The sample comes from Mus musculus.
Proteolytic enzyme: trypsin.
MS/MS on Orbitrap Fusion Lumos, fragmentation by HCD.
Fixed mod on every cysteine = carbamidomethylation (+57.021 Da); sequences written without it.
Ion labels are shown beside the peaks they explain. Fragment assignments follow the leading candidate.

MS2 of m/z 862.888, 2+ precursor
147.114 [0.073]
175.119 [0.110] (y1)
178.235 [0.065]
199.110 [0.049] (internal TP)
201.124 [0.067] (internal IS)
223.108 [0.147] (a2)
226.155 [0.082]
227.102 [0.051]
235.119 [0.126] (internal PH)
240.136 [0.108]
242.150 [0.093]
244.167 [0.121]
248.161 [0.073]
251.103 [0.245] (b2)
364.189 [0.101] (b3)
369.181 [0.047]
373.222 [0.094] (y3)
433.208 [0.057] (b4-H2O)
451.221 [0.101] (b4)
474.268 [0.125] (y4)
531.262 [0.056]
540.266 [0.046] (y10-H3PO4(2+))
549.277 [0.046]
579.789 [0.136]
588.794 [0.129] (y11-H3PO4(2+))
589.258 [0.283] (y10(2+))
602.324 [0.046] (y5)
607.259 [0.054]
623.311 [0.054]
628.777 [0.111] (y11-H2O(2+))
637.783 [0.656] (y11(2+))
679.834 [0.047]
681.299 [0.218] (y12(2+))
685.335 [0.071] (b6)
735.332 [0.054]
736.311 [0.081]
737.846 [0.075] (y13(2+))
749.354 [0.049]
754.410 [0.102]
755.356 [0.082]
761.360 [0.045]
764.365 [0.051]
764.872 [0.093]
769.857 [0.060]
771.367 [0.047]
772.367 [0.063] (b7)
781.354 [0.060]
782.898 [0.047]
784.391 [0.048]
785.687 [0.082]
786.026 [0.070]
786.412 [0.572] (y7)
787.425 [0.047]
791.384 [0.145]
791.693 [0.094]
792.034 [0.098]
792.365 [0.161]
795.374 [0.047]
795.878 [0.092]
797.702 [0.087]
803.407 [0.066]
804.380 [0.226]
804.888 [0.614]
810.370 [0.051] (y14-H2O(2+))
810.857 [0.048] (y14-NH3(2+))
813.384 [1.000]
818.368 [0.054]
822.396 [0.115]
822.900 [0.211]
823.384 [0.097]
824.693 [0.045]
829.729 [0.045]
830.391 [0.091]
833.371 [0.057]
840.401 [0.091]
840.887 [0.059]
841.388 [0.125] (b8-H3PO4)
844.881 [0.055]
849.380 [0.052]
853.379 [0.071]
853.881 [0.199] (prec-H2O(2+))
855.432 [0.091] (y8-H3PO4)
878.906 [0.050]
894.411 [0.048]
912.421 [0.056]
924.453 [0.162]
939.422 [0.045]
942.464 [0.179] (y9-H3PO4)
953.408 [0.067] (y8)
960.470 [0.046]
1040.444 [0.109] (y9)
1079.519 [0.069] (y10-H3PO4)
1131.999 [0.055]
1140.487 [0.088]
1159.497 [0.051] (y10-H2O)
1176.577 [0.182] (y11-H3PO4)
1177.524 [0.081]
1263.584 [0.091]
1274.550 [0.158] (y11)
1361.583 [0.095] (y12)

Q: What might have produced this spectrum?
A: SYISPHSS(+79.97)PSQTPTR
Estimated confidence: 0.99

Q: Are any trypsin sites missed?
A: Missed cleavages: none.